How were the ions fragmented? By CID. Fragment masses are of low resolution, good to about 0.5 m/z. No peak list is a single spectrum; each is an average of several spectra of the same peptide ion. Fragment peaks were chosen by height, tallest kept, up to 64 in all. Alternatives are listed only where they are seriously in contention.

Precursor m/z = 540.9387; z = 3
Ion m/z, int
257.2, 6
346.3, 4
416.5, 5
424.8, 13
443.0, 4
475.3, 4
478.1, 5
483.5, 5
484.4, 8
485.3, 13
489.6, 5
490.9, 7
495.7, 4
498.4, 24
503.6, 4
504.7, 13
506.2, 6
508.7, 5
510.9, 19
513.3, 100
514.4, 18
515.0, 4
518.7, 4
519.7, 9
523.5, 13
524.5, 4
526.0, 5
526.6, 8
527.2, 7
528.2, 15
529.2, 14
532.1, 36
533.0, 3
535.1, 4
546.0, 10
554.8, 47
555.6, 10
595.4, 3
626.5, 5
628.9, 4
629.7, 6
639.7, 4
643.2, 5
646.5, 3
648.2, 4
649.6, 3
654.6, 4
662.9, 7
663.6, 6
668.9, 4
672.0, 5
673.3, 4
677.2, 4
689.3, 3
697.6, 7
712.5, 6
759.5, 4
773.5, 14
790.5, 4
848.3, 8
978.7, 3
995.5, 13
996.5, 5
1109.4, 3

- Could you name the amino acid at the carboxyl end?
  Lysine, written K.

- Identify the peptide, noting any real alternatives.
  QHPDQIEFIPPDGK
Posterior probability: 0.99

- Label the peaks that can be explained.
  424.8 is b(7)²⁺, 478.1 is b(4), 498.4 is b(8)²⁺ or y(13)³⁺, 513.3 is y(5), 514.4 is y(5) iso1, 546.0 is b(9)-H2O²⁺, 554.8 is b(9)²⁺, 626.5 is y(6), 773.5 is y(7), 848.3 is b(7), 995.5 is b(8), 996.5 is b(8) iso1